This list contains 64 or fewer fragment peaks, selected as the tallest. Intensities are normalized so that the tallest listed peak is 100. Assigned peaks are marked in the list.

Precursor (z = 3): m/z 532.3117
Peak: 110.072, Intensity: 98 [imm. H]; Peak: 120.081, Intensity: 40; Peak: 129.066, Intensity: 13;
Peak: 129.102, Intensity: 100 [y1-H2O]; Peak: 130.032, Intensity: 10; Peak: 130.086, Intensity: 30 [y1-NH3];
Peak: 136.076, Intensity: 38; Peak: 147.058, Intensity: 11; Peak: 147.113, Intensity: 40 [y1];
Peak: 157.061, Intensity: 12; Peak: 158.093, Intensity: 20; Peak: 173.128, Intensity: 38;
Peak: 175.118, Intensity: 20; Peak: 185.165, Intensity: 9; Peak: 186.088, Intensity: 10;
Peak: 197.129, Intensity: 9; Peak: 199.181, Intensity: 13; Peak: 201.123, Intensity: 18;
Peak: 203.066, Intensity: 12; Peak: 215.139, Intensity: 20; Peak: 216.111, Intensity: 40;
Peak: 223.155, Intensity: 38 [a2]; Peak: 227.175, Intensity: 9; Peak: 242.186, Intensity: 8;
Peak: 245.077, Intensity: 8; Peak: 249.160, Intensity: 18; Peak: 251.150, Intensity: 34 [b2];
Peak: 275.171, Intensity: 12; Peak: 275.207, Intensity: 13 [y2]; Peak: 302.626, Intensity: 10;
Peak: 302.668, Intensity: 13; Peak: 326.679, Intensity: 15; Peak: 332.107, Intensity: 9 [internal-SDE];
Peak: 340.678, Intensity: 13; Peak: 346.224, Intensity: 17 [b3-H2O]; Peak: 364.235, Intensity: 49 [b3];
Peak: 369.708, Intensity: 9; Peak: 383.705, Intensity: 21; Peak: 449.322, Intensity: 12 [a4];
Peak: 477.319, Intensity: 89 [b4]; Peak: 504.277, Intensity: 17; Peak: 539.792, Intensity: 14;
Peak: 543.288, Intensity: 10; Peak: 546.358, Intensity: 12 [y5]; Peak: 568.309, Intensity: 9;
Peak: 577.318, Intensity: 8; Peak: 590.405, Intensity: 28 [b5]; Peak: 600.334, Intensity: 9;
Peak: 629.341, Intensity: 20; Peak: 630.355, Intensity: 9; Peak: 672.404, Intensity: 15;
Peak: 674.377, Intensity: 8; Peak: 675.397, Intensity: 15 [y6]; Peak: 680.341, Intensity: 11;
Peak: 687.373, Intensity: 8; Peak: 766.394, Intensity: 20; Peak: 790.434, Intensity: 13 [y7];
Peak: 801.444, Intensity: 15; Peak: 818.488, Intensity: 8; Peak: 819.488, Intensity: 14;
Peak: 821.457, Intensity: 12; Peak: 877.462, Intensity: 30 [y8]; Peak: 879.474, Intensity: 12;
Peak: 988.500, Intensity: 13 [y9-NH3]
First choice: HIILIQSDEGTLKK
How sure: 99%
Modified residues: none | Elemental formula: C71H123N19O22 | Calculated mass: 1593.9090 Da | Error: +2.7 ppm | Explained intensity: 48% | Bond coverage: 10 of 13 | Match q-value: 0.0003 | Source protein: long-chain-fatty-acid--CoA ligase (EmuJ_000708900, A0A068Y8I0) | Protein positions: 242-255 | Observed mass: 1593.913 Da | Residues whose order the peaks leave open: H1-I2, G10-L12

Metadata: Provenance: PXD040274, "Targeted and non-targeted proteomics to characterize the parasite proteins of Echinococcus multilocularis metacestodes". This sample is of Echinococcus multilocularis origin. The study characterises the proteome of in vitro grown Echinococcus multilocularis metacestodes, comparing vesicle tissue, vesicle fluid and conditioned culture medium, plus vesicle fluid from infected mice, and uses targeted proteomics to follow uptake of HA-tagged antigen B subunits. Sample details: material: metacestode vesicle tissue; method: nanoLC C18, Q Exactive, data-dependent label-free. Protease for the digest: trypsin. The spectra were recorded with HCD fragmentation.